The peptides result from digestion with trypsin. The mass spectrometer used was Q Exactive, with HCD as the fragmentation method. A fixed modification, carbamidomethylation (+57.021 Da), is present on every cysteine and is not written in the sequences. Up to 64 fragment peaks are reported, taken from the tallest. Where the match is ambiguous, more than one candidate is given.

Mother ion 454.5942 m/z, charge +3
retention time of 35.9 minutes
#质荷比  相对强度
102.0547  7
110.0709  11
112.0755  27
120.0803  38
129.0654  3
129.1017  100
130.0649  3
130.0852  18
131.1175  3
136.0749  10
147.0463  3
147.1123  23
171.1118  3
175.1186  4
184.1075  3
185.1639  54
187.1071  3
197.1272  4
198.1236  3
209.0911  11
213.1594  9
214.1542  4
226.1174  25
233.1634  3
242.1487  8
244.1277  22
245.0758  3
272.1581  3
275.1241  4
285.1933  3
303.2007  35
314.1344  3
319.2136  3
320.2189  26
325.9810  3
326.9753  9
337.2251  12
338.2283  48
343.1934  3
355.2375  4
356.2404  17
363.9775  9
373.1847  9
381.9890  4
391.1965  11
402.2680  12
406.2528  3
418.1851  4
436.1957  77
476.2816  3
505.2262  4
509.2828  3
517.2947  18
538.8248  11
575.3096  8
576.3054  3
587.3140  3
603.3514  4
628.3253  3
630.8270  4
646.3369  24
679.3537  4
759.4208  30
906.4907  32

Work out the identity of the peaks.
{"147.1123": "y(1) +K", "303.2007": "y(2) +K[Formyl]", "402.2680": "y(3) +V", "517.2947": "y(4) +D", "646.3369": "y(5) +E", "759.4208": "y(6) +L", "906.4907": "y(7) +F", "575.3096": "y(9) 2+ +DK", "213.1594": "b(2) +LV", "603.3514": "b(5) +DKF", "129.1017": "y(1)-H2O", "130.0852": "y(1)-NH3", "285.1933": "y(2)-H2O", "628.3253": "y(5)-H2O", "509.2828": "y(8)-NH3 2+", "185.1639": "a(2)", "343.1934": "int(VDK)", "391.1965": "int(DKF)", "505.2262": "int(FLED)", "102.0547": "immonium E", "120.0803": "immonium F"}

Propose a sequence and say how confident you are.
- LVDKFLEDVK[Formyl]K	0.90

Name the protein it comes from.
Alpha-1-antitrypsin (SERPINA1, P01009), residues 150 to 160.

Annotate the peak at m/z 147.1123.
At m/z 147.1123: y(1), corresponding to the last residue (K), charge 1+.